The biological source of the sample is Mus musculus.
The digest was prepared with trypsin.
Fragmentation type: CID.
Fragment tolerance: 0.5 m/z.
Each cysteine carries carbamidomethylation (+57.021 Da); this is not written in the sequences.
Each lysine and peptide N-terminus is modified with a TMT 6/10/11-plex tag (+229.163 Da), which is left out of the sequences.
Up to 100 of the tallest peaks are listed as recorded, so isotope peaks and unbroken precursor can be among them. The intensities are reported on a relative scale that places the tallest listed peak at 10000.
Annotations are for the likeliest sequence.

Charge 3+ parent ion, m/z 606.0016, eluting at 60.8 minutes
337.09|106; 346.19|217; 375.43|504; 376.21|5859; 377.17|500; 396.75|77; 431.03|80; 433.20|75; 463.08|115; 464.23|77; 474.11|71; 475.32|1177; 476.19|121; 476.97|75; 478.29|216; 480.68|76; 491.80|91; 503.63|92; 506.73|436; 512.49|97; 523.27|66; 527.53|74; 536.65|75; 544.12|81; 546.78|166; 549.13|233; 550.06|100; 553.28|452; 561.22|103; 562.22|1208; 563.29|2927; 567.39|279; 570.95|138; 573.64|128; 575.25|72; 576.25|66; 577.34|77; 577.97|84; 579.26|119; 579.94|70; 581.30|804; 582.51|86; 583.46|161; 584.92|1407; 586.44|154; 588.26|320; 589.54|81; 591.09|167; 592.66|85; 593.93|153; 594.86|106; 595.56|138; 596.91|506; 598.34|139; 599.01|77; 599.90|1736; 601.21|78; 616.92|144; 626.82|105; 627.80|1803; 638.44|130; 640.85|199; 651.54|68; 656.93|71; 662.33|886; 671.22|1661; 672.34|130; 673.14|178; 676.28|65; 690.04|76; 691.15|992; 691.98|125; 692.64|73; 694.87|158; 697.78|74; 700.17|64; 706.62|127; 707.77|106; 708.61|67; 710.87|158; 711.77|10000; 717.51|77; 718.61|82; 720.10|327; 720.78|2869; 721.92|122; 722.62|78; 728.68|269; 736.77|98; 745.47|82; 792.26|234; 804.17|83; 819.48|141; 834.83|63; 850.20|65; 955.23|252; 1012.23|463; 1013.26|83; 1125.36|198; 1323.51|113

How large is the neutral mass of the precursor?
Neutral mass: 1814.983 Da; formula: (m/z − 1.00728) × 3.

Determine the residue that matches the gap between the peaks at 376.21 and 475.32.
The gap comes to 99.11. The residue that fits is valine (V), residue mass 99.07.

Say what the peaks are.
376.21 (y1 +K) | 475.32 (y2 +V) | 691.15 (y4 +ES) | 346.19 (y4++) | 792.26 (b5) | 955.23 (b6 +Y) | 478.29 (b6++) | 1012.23 (b7 +G) | 506.73 (b7++) | 563.29 (b8++ +I) | 627.80 (b9++ +E) | 671.22 (b10++ +S) | 553.28 (y8-H2O++) | 662.33 (b10-H2O++) | 711.77 (b11-H2O++) | 562.22 (y3 or y8++) | 599.90 (prec-H2O+++) | 377.17 (y1 isotope) | 476.19 (y2 isotope) | 691.98 (y4 isotope) | 1013.26 (b7 isotope)

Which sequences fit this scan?
EGYNVYGIESVK (prob. 0.99)

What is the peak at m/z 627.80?
Ion b9++ is the peak at m/z 627.80: the first 9 residues (EGYNVYGIE), charge 2+.

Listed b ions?
b5, b6, b7, b8, b9 and b10.

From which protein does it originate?
Glutamate receptor 2 (Gria2, P23819), residues 871 to 882.